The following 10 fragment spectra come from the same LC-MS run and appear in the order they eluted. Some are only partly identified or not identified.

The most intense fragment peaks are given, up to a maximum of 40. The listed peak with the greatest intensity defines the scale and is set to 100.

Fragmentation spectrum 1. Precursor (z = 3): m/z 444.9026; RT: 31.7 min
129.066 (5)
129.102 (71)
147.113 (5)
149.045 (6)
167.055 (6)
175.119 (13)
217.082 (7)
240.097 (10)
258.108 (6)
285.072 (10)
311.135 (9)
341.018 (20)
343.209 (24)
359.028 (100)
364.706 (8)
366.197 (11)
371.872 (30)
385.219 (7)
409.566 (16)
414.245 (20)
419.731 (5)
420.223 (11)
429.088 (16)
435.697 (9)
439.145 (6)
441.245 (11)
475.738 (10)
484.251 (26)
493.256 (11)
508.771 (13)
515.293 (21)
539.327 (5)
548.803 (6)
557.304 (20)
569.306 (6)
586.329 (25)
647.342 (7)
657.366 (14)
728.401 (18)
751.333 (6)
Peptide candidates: no peptide assigned

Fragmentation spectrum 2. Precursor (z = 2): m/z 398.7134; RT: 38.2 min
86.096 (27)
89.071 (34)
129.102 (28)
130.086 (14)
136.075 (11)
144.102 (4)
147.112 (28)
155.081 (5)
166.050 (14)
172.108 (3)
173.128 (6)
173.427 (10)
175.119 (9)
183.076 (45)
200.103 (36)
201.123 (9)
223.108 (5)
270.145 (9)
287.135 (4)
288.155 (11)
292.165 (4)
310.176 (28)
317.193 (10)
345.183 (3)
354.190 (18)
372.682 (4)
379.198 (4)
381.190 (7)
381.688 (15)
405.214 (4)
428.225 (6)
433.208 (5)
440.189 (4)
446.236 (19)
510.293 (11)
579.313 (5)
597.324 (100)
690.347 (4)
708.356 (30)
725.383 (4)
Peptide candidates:
- AQSLSYK (very likely)
Matched intensity: 73%
Assignments:
| m/z | ion |
|---|---|
| 597.324 | y5 |
| 183.076 | b2-17 |
| 200.103 | b2 |
| 708.356 | y6-17 |
| 129.102 | y1-18 |
| 147.112 | y1 |
| 310.176 | y2 |
| 86.096 | L/I immonium |
| 354.190 | y6-18(2+) |
| 130.086 | y1-17 |
| 136.075 | Y immonium |
| 510.293 | y4 |
| 288.155 | SLS internal |
| 270.145 | SLS-18 internal |
| 201.123 | SL internal |
| 173.128 | SL-28 internal |
| 579.313 | y5-18 |
| 292.165 | y2-18 |
| 725.383 | y6 |
| 379.198 | y3-18 |
| 287.135 | b3 |
| 172.108 | a2 |

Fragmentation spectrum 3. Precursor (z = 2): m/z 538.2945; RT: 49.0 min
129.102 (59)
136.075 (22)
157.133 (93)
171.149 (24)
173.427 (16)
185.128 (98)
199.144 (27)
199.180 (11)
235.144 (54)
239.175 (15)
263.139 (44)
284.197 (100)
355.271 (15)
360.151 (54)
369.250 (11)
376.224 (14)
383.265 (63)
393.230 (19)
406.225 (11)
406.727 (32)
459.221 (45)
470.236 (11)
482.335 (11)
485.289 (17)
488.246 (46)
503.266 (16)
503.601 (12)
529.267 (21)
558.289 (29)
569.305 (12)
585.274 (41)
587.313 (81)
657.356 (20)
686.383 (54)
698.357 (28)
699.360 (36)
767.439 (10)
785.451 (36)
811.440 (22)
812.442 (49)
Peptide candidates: not identified

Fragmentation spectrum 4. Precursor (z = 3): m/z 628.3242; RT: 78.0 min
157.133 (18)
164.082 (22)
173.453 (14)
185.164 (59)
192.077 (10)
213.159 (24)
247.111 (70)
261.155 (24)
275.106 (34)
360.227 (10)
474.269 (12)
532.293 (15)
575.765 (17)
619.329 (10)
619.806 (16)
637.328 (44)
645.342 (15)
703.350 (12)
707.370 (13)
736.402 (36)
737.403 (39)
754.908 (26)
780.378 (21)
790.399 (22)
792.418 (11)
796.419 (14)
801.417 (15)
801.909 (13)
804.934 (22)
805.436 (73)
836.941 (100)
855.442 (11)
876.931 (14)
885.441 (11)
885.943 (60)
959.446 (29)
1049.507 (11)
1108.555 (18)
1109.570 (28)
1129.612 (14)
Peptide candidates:
- IC[+58.0055]TGTLKGDTVVYNVNK (very likely)
Assignments:
| m/z | ion |
|---|---|
| 247.111 | a2 |
| 637.328 | y5 |
| 736.402 | y6 |
| 275.106 | b2 |
| 261.155 | y2 |
| 804.934 | y15(2+) |
| 1108.555 | y10 |
| 796.419 | y15-17(2+) |
| 876.931 | y16-17(2+) |
| 474.269 | y4 |
| 885.441 | y16(2+) |
| 360.227 | y3 |

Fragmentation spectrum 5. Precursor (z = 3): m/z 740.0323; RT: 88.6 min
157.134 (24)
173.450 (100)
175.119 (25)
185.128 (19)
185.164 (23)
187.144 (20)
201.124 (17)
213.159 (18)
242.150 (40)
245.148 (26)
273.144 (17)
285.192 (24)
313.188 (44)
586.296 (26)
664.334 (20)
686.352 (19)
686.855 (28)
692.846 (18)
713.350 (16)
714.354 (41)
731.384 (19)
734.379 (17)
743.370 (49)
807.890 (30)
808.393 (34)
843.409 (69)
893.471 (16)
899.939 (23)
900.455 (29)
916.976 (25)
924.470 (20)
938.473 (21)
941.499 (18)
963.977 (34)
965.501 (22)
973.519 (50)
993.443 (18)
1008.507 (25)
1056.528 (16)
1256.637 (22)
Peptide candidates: unknown

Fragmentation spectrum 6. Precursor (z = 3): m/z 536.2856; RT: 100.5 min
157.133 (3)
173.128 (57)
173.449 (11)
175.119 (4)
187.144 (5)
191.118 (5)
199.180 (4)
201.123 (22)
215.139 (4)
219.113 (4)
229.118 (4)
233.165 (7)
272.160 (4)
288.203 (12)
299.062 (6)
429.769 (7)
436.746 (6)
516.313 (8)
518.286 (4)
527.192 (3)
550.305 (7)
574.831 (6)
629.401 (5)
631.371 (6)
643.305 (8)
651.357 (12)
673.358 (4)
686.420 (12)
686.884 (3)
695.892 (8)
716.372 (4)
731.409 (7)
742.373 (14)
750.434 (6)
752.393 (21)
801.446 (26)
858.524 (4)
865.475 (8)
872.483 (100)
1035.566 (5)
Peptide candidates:
- DKVGDQVITTFDLR (near certain)
Matched intensity: 16%
Assignments:
| m/z | ion |
|---|---|
| 752.393 | y6 |
| 742.373 | b7 |
| 288.203 | y2 |
| 643.305 | b6 |
| 865.475 | y7 |
| 673.358 | y12-18(2+) |
| 175.119 | y1 |

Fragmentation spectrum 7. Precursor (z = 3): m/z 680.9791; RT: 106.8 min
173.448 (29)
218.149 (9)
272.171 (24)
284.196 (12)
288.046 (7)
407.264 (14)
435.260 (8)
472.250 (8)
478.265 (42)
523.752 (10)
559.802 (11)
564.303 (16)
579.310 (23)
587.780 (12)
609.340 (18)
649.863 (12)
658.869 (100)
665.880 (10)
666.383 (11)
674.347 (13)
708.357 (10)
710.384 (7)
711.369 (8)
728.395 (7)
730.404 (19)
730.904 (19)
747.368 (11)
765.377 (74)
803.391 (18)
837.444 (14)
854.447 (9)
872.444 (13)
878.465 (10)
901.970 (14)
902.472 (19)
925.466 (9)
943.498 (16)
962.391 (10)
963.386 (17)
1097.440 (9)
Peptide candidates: no confident match

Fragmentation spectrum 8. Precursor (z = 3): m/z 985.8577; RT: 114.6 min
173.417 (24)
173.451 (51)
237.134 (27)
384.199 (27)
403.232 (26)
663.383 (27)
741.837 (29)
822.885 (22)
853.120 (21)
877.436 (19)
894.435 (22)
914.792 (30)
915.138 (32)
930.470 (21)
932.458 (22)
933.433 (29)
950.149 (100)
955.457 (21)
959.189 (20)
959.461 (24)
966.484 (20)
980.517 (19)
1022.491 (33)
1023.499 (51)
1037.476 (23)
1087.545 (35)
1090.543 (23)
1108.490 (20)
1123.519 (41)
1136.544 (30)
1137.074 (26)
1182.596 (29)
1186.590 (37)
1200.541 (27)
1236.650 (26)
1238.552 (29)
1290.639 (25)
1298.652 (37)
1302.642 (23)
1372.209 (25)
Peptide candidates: unidentified

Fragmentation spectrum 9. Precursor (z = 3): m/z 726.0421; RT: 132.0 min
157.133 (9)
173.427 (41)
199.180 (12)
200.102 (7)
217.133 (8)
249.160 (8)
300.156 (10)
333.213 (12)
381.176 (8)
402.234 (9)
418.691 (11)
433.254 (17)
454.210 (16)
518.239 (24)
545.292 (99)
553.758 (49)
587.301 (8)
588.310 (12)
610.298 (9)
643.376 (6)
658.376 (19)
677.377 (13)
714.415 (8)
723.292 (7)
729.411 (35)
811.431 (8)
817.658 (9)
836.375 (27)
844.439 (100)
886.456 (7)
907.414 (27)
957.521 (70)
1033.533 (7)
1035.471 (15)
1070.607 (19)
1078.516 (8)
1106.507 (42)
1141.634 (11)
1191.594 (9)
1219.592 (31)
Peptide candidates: no confident match

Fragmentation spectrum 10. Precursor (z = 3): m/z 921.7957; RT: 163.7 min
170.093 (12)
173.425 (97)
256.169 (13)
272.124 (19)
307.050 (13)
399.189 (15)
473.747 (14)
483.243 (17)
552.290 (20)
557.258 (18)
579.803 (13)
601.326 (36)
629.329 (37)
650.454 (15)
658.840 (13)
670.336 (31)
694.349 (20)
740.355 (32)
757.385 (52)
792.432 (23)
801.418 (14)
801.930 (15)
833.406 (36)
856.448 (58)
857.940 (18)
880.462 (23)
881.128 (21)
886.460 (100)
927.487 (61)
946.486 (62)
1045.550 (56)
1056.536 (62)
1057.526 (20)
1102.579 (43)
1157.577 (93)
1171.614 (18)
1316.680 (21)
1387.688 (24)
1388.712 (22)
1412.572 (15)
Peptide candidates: unassigned

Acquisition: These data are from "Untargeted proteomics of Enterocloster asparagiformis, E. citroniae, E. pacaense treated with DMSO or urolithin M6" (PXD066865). The sample: material: cell lysate; treatment: vehicle (DMSO); time: 4 h. Proteins were digested with trypsin. Recorded on Orbitrap Fusion.